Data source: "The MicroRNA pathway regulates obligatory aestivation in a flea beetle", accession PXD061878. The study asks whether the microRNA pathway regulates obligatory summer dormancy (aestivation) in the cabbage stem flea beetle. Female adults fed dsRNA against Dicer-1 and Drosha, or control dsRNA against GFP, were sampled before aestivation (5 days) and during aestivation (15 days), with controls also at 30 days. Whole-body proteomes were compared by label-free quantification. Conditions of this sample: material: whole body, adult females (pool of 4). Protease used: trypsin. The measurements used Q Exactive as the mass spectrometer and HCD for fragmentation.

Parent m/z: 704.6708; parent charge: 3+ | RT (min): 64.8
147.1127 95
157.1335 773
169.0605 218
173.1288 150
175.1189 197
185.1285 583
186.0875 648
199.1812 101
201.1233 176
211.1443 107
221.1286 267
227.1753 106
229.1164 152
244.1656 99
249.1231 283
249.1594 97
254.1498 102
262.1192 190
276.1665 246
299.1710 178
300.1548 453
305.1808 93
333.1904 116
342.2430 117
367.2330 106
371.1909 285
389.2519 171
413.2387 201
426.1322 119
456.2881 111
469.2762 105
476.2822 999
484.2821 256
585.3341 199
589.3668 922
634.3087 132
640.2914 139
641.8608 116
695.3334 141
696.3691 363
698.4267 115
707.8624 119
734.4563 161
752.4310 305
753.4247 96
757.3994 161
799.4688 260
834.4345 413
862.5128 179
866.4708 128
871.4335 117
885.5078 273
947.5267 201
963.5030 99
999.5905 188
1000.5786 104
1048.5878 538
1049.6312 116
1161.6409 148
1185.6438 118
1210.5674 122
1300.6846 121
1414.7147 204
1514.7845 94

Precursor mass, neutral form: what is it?
Applying (m/z − 1.00728) × 3 yields 2110.991 Da.

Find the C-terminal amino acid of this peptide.
Arginine [R].

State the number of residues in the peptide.
The peptide has 19 residues.

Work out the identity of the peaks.
175.1189 -> y1+, 276.1665 -> y2+, 389.2519 -> y3+, 476.2822 -> y4+, 589.3668 -> y5+, 752.4310 -> y6+, 866.4708 -> y7+, 1210.5674 -> y10+, 186.0875 -> b2+, 299.1710 -> b3+, 469.2762 -> b5+, 169.0605 -> b2-NH3+

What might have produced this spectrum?
GQLGLGDNFDDNNYLSITR (confident, 99%)

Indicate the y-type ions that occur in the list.
y1, y2, y3, y4, y5, y6, y7 and y10.

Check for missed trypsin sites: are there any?
Zero missed sites.

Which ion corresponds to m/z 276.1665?
Peak m/z 276.1665 -> y2+: the last 2 residues (TR), charge 1+.